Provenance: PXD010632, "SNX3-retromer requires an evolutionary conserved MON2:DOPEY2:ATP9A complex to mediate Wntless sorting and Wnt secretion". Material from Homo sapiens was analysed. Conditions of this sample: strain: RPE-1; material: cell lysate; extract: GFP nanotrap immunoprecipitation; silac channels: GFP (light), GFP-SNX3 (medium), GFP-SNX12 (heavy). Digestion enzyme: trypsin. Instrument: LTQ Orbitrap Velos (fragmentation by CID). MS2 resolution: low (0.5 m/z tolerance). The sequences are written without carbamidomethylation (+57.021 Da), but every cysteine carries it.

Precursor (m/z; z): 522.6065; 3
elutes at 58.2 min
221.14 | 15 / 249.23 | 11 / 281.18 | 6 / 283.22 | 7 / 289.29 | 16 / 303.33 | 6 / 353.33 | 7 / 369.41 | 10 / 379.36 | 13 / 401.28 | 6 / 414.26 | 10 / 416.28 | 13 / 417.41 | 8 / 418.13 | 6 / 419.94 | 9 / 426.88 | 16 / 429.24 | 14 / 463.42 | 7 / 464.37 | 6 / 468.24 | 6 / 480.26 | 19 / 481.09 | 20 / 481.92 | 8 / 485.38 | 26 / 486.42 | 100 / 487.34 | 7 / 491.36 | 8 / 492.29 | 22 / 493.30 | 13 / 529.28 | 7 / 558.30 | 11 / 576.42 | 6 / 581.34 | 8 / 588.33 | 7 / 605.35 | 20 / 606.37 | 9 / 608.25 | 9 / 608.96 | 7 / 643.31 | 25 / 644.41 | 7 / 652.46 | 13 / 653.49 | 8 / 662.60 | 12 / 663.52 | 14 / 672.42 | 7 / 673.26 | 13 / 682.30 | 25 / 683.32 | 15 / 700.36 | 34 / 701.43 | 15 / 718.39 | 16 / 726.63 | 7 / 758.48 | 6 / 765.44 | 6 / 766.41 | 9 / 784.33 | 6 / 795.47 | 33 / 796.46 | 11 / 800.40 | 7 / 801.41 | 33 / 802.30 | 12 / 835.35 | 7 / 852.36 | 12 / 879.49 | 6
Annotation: 416.28 -> y3 +CTK(+8.01), 529.28 -> y4 +L, 643.31 -> y5 +N, 700.36 -> y6 +G, 801.41 -> y7 +T, 401.28 -> y7^2, 481.09 -> y8^2 +C, 379.36 -> b3 +IQH, 492.29 -> b4 +I, 605.35 -> b5 +L, 303.33 -> b5^2, 765.44 -> b6 +C, 784.33 -> y7-NH3, 588.33 -> b5-NH3, 606.37 -> b5 M+1, 644.41 -> y5 M+1, 701.43 -> y6 M+1, 802.30 -> y7 M+1
Peptide call: IQHILCTGNLCTK(+8.01)
ID confidence: 0.99
Runners-up: none in contention
PTMs: a heavy SILAC label on K13; Molecular formula: C59[13C]6H112N18[15N]2O20S2; Bonds covered: 8 of 12; Organism: Homo sapiens; Neutral mass: 1564.798 Da